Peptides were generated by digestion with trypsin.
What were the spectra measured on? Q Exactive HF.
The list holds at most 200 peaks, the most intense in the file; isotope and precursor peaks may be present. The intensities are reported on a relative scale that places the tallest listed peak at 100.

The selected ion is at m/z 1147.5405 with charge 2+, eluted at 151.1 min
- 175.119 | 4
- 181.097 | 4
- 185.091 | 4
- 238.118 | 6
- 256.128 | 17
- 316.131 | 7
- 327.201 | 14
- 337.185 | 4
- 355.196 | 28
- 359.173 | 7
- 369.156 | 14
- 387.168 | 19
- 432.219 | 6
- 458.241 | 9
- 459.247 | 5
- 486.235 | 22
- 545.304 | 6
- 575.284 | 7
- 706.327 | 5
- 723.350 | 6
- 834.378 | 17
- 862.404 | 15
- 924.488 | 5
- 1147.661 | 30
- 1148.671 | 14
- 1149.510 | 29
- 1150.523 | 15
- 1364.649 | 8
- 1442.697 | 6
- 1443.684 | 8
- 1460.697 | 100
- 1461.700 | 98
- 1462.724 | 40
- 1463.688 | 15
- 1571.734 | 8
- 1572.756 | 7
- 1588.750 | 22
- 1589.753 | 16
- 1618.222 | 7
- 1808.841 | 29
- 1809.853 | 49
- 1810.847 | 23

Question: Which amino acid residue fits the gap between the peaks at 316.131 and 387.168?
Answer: The observed gap, 71.037, agrees with the residue mass of alanine (A), 71.037.

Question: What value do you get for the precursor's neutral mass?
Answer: Computed: 2293.066 Da. Method: (m/z − 1.00728) × 2.

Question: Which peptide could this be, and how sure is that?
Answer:
* MPSAVGYQPTLGTEMGELQER 99%

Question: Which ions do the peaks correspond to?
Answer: 1460.70 y13 | 1461.70 y13 isotope | 1809.85 y16 isotope | 1808.84 y16 | 1149.51 y10 | 355.20 internal-PSAV | 1810.85 y16 2nd isotope | 1588.75 y14 | 486.24 b5 | 387.17 b4 | 834.38 b8 | 256.13 internal-PSA | 1589.75 y14 isotope | 1150.52 y10 isotope | 862.40 y7 | 369.16 b4-H2O | 458.24 a5 | 1443.68 y13-NH3 | 1571.73 y14-NH3 | 359.17 a4 | 575.28 internal-PSAVGY | 316.13 b3 | 1442.70 y13-H2O | 545.30 y4 | 432.22 y3 | 238.12 internal-PSA-H2O | 459.25 a5 isotope | 175.12 y1 | 185.09 internal-PS

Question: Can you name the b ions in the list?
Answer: b3, b4, b5 and b8.